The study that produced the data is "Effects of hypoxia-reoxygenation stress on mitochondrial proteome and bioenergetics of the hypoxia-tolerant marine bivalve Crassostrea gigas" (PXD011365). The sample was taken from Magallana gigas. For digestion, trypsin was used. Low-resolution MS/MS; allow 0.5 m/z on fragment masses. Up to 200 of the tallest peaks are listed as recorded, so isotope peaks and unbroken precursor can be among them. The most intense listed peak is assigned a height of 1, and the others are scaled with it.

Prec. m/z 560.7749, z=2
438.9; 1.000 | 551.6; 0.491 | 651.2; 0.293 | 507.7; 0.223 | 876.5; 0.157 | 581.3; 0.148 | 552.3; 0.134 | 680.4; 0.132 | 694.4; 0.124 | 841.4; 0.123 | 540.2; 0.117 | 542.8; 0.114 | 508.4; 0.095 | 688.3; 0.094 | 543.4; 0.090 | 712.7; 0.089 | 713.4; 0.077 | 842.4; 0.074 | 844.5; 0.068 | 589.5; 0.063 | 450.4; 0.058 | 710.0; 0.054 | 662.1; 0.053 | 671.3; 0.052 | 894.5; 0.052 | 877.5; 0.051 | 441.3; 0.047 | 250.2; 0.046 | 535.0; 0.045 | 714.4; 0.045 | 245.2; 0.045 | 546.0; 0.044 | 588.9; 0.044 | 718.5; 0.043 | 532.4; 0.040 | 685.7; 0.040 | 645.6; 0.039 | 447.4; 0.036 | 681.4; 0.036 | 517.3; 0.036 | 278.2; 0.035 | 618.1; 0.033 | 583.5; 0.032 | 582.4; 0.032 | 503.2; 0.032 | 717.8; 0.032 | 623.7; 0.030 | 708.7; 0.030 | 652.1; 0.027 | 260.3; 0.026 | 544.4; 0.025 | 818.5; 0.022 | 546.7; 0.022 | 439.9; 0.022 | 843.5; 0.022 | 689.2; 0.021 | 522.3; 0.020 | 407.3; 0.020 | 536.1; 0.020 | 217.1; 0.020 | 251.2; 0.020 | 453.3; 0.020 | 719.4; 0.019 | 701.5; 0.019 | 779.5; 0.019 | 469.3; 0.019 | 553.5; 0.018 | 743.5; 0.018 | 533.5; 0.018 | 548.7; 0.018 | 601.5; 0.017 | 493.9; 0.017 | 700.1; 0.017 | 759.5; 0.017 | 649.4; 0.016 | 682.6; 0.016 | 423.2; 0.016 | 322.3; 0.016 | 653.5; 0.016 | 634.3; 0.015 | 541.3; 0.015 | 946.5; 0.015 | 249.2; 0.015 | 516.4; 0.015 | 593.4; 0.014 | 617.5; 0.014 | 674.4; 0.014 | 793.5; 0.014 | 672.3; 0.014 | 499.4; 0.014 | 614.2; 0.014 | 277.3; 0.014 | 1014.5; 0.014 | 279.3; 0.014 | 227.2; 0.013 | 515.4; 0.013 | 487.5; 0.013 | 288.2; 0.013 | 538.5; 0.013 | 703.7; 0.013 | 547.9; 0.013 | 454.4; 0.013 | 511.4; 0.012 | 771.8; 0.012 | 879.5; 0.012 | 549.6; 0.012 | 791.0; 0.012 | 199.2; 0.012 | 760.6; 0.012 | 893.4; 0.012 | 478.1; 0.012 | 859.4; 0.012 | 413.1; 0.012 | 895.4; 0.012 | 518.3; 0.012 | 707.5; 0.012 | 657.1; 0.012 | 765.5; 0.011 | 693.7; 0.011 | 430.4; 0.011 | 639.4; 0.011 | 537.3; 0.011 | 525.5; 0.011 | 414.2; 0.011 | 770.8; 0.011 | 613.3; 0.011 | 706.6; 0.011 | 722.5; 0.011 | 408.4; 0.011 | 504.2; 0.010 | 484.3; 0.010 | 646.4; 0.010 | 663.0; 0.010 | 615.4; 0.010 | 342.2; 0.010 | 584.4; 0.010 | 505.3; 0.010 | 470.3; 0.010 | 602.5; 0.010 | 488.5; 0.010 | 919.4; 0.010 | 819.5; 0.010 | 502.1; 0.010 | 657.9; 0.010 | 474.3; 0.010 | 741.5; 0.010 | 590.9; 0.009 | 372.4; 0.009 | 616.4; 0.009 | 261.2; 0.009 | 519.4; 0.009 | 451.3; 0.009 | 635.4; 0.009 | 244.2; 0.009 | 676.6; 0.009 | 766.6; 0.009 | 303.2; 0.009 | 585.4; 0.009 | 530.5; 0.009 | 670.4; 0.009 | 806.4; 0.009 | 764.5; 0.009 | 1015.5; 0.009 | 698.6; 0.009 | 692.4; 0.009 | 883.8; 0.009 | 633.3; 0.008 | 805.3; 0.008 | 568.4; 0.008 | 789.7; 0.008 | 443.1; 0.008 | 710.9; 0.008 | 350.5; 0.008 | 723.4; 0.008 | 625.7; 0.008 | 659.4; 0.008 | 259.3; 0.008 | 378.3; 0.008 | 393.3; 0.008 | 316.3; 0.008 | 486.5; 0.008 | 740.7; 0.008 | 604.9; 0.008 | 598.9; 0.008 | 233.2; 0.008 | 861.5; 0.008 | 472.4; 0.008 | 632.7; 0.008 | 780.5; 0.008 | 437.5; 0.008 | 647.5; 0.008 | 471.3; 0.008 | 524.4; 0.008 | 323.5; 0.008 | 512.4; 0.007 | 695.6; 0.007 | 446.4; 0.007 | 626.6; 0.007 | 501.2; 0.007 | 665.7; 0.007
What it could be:
#1 DEPVVMFQR: 0.99
Precursor error: -2.7 ppm; Intensity explained: 37%; Cleavages seen: 5 of 8; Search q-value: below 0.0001; Residues the ladder does not order: D1-E2, P3-V4, Q8-R9
Fragment matches: 245.2 = b2; 438.9 = y7++; 441.3 = b4; 450.4 = y3; 451.3 = y3 iso1; 522.3 = b5-H2O; 540.2 = b5; 541.3 = b5 iso1; 551.6 = prec-H2O++; 581.3 = y4; 582.4 = y4 iso1; 671.3 = b6; 672.3 = b6 iso1; 680.4 = y5; 681.4 = y5 iso1; 818.5 = b7; 819.5 = b7 iso1; 876.5 = y7; 877.5 = y7 iso1